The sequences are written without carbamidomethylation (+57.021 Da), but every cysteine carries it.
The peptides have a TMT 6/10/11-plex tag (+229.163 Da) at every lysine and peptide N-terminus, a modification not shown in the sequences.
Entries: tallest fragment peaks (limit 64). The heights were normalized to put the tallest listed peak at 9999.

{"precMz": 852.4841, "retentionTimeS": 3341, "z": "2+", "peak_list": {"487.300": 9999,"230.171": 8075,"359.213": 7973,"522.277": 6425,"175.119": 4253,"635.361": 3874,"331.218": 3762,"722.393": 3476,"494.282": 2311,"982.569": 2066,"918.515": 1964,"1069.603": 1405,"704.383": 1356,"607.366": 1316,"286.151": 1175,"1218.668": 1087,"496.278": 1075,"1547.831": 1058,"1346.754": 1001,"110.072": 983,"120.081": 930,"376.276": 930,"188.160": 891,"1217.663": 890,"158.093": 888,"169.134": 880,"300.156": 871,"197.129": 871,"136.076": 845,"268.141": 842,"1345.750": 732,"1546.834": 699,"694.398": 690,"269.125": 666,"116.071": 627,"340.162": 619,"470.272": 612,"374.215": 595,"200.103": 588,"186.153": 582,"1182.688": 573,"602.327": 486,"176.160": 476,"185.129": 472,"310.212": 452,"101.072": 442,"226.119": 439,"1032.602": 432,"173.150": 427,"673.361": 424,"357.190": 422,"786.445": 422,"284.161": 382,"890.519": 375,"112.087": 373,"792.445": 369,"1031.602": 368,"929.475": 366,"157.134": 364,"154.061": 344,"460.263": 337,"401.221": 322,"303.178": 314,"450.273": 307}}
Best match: EYLSPVLADLAQR 99%
Modified residues: only the fixed ones; Chemical formula: C74[13C]4H127N18[15N]O23; Precursor error: +4.7 ppm; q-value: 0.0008; Protein match: Ribosome-releasing factor 2, mitochondrial (Gfm2, Q8R2Q4); Stretches of unproven order: P5-V6
Peak identities: 101.072 (Q immonium) | 112.087 (R-NH3 immonium) | 136.076 (Y immonium) | 157.134 (LA-CO internal) | 158.093 (y1-NH3) | 169.134 (PV-CO internal) | 175.119 (y1) | 185.129 (LA internal) | 197.129 (PV internal) | 200.103 (AQ internal) | 230.171 (intact tag) | 284.161 (SPV internal) | 286.151 (y2-NH3) | 300.156 (LAD internal) | 303.178 (y2) | 310.212 (PVL internal) | 331.218 (a1) | 357.190 (y3-NH3) | 359.213 (b1) | 374.215 (y3) | 470.272 (y4-NH3) | 487.300 (y4) | 494.282 (a2) | 496.278 (PVLAD internal) | 522.277 (b2) | 602.327 (y5) | 607.366 (a3) | 635.361 (b3) | 673.361 (y6) | 694.398 (a4) | 704.383 (b4-H2O) | 722.393 (b4) | 786.445 (y7) | 890.519 (a6) | 918.515 (b6) | 982.569 (y9) | 1031.602 (b7) | 1032.602 (b7 13C) | 1069.603 (y10) | 1182.688 (y11) | 1217.663 (b9) | 1218.668 (b9 13C) | 1345.750 (y12) | 1346.754 (y12 13C)

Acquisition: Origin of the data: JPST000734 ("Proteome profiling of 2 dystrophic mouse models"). Origin (species): Mus musculus. The protein sample was treated with trypsin for digestion. Spectra were acquired by HCD fragmentation; the instrument was Q Exactive.